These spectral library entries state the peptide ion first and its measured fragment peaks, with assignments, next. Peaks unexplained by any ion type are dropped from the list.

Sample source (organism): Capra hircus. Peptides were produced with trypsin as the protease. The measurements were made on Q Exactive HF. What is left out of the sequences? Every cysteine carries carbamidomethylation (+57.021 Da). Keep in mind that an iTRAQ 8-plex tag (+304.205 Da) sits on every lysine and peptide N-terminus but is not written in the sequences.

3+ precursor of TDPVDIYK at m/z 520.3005
136.076; 100% [imm Y] / 169.133; 21% [int(PV-CO)] / 197.129; 6% [int(PV)] / 201.124; 28% [int(DI-CO)] / 229.118; 4% [int(DI)] / 305.209; 16% [cleaved tag] / 307.692; 4% [y2++] / 312.156; 38% [int(DPV)] / 406.256; 21% [b1] / 427.182; 3% [int(DPVD)] /
451.314; 79% [y1] / 503.273; 29% [b2-H2O] / 600.323; 6% [b3-H2O] / 614.378; 59% [y2] / 618.336; 31% [b3] / 689.408; 5% [a4] / 717.408; 8% [b4] / 727.462; 7% [y3] / 814.421; 3% [b5-H2O] / 832.432; 61% [b5] /
842.488; 12% [y4]
Confidence: confident

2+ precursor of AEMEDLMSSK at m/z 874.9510
104.053; 19% [imm M] / 348.251; 25% [a1] / 376.246; 100% [b1] / 451.315; 37% [y1] / 477.296; 22% [a2] / 505.289; 72% [b2] / 538.343; 20% [y2] / 625.385; 22% [y3] / 636.329; 29% [b3] / 880.399; 46% [b5]
Confidence: confident

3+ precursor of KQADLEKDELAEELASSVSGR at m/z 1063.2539
112.087; 22% [imm R-NH3] / 175.119; 72% [y1] / 302.149; 32% [y3-NH3] / 319.172; 29% [y3] / 505.270; 44% [y5] / 526.323; 100% [b4++] / 592.309; 42% [y6] / 647.381; 41% [b6++] / 663.342; 72% [y7] / 737.500; 85% [b1] /
776.433; 56% [y8] / 905.469; 70% [y9] / 921.037; 50% [b8++] / 1034.517; 62% [y10] / 1051.616; 49% [b4] / 1105.555; 74% [y11] / 1218.636; 29% [y12] / 1347.675; 83% [y13] / 1462.722; 39% [y14]
Confidence: confident

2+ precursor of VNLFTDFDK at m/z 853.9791
305.208; 90% [cleaved tag] / 376.286; 25% [a1] / 404.277; 99% [b1] / 451.317; 90% [y1] / 518.319; 100% [b2] / 566.341; 13% [y2] / 603.408; 38% [a3] / 631.405; 64% [b3] / 713.411; 21% [y3] / 750.480; 18% [a4] /
778.468; 37% [b4] / 1076.549; 19% [y6] / 1256.637; 19% [b8]
Confidence: confident

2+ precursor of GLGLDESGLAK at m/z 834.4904
245.077; 5% [int(DE)] / 305.209; 22% [cleaved tag] / 362.230; 100% [b1] / 447.320; 33% [a2] / 451.314; 48% [y1] / 475.313; 46% [b2] / 522.350; 26% [y2] / 532.336; 45% [b3] / 617.426; 19% [y3-H2O] / 635.437; 6% [y3] /
645.421; 25% [b4] / 692.458; 10% [y4] / 760.446; 77% [b5] / 779.490; 14% [y5] / 861.490; 6% [a6] / 889.482; 26% [b6] / 890.524; 6% [y6-H2O] / 908.536; 11% [y6] / 958.510; 8% [b7-H2O] / 976.522; 17% [b7] /
1015.530; 12% [b8-H2O] / 1023.563; 9% [y7] / 1033.543; 46% [b8] / 1118.634; 16% [y8-H2O] / 1146.628; 24% [b9] / 1193.655; 12% [y9] / 1217.665; 17% [b10]
Confidence: confident

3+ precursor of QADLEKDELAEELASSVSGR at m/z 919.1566
112.087; 9% [imm R-NH3] / 158.093; 16% [y1-NH3] / 175.119; 24% [y1] / 215.115; 9% [y2-NH3] / 232.141; 12% [y2] / 302.147; 10% [y3-NH3] / 319.173; 27% [y3] / 330.129; 10% [int(AEE)] / 405.270; 13% [a1] / 418.240; 8% [y4] /
433.268; 100% [b1] / 476.312; 9% [a2] / 504.303; 18% [b2] / 505.273; 11% [y5] / 574.289; 8% [y6-H2O] / 592.300; 29% [y6] / 619.332; 67% [b3] / 663.340; 42% [y7] / 704.896; 23% [b7++] / 732.411; 19% [b4] /
769.412; 29% [b8++] / 776.421; 35% [y8] / 825.954; 10% [b9++] / 861.464; 43% [b5] / 905.472; 32% [y9] / 925.990; 11% [b11++] / 990.517; 27% [b12++] / 1016.503; 14% [y10-H2O] / 1034.510; 32% [y10] / 1105.548; 47% [y11] /
1218.629; 27% [y12] / 1329.671; 12% [y13-H2O] / 1330.655; 8% [y13-NH3] / 1347.701; 34% [y13] / 1462.707; 20% [y14]
Confidence: confident